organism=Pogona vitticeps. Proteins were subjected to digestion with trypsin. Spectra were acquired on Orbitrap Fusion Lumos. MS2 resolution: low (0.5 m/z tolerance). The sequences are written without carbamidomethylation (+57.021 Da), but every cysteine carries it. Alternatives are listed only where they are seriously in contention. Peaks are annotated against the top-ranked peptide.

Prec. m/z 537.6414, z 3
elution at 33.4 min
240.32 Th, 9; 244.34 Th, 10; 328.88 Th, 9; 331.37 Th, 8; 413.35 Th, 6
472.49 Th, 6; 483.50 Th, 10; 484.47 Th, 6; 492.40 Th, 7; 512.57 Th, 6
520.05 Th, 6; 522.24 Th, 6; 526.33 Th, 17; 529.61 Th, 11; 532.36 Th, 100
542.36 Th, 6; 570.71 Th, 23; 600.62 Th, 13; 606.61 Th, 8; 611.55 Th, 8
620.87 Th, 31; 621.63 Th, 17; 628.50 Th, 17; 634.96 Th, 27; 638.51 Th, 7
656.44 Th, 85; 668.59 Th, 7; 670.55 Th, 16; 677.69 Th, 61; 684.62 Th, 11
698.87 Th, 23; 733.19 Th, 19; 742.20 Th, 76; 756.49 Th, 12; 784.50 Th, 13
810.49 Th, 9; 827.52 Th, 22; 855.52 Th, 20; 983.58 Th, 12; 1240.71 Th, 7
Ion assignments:
y2 +PK: 244.34
y3 +S: 331.37
y6 +PVE: 656.44
y7 +K: 784.50
y8 +A: 855.52
y9 +Q: 983.58
y9 2+: 492.40
y11 2+ +GV: 570.71
y12 +T: 1240.71
y12 2+: 620.87
y13 2+ +I: 677.69
y14 2+ +E: 742.20
b4: 472.49
b6 +GV: 628.50
b7 +Q: 756.49
b8 +A: 827.52
b13 2+: 684.62
y6-H2O: 638.51
y13-H2O 2+: 668.59
b8-NH3: 810.49
y6 2+ or y9 3+: 328.88
b14 2+ or y14-H2O 2+: 733.19
Assignment: KEITGVQAKPVESPK, high, 99%
PTMs: none
Monoisotopic mass: 1609.9039 Da
Precursor error: -1.0 ppm
Share of listed intensity explained: 61%
Backbone bonds with an ion: 10 of 14
Protein match: Paralemmin-1 (PALM, A0A6J0SK35)
Species: Pogona vitticeps
Precursor neutral mass: 1609.902 Da
Peptide ends: one end was not made by the enzyme
Stretches of unproven order: G5-V6, P10-E12, P14-K15